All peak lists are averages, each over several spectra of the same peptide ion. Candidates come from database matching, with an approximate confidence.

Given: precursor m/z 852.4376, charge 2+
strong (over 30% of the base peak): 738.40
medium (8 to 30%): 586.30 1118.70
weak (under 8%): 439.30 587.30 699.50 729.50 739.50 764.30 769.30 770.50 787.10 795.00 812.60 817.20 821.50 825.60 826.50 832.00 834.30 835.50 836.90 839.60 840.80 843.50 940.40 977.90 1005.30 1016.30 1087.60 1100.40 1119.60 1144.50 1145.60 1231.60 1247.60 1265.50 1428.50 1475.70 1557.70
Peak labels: y3+ 439.30; y4+ 586.30; y4+ 13C 587.30; y5+ 699.50; y12-H2O++ 729.50; y12++ 738.40; y13++ 795.00; b9+ 1005.30; b10+ 1118.70; b10+ 13C 1119.60; y9+ 1144.50; y9+ 13C 1145.60; y10+ 1231.60; b11+ 1265.50; y12+ 1475.70
What it could be:
1. DIPFSGFQLLFYEK (99%)
Modified residues: none | Monoisotopic mass: 1702.8607 Da | Intensity explained: 78%

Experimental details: The sample was taken from Schizosaccharomyces pombe. These are CID spectra. Expect fragment mass errors of up to 0.5 m/z.